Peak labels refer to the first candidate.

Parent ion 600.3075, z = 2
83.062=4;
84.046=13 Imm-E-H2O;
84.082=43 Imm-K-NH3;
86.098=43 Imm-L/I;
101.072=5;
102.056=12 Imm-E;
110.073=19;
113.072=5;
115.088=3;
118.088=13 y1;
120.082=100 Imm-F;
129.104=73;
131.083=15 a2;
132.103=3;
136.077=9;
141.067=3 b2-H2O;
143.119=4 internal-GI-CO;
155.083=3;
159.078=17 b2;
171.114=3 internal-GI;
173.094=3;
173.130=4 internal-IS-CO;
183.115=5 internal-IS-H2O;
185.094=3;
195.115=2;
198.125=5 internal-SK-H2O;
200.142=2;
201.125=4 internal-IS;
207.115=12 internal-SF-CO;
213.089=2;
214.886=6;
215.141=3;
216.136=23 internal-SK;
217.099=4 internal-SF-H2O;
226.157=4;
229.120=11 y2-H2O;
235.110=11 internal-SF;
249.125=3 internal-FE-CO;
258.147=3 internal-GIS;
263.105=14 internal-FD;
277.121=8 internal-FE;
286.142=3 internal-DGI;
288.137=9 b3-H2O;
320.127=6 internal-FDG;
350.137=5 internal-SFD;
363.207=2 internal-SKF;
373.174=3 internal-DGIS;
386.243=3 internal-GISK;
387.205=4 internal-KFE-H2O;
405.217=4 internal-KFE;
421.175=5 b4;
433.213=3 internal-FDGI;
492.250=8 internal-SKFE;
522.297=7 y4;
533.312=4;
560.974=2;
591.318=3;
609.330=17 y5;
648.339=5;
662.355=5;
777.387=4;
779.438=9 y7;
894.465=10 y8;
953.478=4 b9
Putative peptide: ASFDGISKFEV - confident, 99%
PTMs: none
Formula: C55H82N12O18
Mass error: +11.2 ppm
Share of listed intensity explained: 73%
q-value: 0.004
From protein: Xaa-Pro dipeptidase (PEPD, P12955)
Residues: 161-171
Observed mass: 1198.600 Da

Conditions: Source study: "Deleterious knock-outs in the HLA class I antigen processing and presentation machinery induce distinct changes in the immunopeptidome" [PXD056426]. Biological source: Homo sapiens. Sample details: strain: HAP1; material: cultured cells; extract: HLA class I immunopeptides (W6/32 immunoprecipitation). The peptides under study were measured in the absence of a protease digestion step. Recorded with HCD fragmentation (instrument: Q Exactive HF).